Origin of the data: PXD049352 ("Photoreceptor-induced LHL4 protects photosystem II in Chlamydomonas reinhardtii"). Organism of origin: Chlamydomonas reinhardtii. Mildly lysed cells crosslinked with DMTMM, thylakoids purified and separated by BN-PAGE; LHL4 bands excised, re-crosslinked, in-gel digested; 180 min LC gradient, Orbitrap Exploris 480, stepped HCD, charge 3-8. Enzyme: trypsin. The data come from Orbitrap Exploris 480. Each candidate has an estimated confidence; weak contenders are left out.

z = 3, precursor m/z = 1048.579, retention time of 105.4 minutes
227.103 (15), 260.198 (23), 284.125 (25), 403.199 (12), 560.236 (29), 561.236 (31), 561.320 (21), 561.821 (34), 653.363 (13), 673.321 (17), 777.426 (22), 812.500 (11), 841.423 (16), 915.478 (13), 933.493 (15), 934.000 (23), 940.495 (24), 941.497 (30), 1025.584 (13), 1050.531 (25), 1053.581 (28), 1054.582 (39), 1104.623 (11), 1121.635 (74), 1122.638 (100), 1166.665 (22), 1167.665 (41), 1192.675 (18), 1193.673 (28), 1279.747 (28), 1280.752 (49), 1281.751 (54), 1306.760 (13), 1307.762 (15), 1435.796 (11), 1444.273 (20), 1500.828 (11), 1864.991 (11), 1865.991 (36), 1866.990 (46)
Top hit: no peptide assigned
Precursor neutral mass: 3142.715 Da